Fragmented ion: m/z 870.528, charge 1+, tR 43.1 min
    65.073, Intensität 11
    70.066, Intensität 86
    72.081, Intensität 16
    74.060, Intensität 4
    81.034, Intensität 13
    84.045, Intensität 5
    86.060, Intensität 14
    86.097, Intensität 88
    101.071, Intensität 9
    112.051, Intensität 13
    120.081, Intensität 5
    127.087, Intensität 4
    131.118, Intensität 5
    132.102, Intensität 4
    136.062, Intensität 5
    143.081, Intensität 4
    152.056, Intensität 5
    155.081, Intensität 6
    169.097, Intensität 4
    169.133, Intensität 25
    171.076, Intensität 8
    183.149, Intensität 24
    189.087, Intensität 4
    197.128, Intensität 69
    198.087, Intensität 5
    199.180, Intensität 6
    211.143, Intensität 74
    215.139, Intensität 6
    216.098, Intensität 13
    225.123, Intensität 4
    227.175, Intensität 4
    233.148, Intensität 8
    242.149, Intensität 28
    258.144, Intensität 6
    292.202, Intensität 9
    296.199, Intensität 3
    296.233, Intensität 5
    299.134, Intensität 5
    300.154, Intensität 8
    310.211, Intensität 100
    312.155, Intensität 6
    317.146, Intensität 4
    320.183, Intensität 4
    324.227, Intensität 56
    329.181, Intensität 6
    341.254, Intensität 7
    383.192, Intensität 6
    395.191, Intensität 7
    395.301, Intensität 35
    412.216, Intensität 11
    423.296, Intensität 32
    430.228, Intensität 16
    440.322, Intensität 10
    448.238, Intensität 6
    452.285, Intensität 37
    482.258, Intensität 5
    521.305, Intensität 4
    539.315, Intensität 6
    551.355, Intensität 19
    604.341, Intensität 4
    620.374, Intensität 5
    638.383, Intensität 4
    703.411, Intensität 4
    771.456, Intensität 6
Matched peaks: 132.102: y1+ +I | 233.148: y2+ +T | 320.183: y3+ +S | 448.238: y4+ +Q | 771.456: y7+ +PLI | 197.128: b2+ +VP | 310.211: b3+ +L | 423.296: b4+ +I | 551.355: b5+ +Q | 638.383: b6+ +S | 215.139: y2-H2O+ | 430.228: y4-H2O+ | 620.374: b6-H2O+ | 169.133: a2+ | 395.301: a4+ | 171.076: internal ST-H2O | 183.149: internal PL-CO | 189.087: internal ST | 198.087: internal QS-H2O | 199.180: internal LI-CO | 211.143: internal PL | 216.098: internal QS | 227.175: internal LI | 242.149: internal IQ | 299.134: internal QST-H2O | 317.146: internal QST | 324.227: internal PLI | 329.181: internal IQS | 452.285: internal PLIQ | 539.315: internal PLIQS | 70.066: P immonium | 72.081: V immonium | 74.060: T immonium | 84.045: Q-NH3 immonium | 86.097: L/I immonium | 101.071: Q immonium
Peptide call: VPLIQSTI, probable, 85% or VPILQSIT, unlikely, 10%
The evidence is split between these peptides.
Modifications: none
Elemental formula: C40H71N9O12
Calculated mass: 869.5222 Da
Explained intensity: 81%
Backbone bonds with an ion: 7 of 7
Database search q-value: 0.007
From protein: Telomere-associated protein RIF1 (RIF1, Q5UIP0)
Position in protein: 362-369
Measured neutral mass: 869.521 Da
Order taken from the database: none

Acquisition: The sample analysed here came from Homo sapiens. Sample details: material: kidney tumour tissue; clinical group: renal cell carcinoma; extract: HLA class I immunopeptides (W6/32 immunoprecipitation); fraction: 4. The analysis was done without digesting the sample with a protease. The spectra were recorded on Q Exactive HF.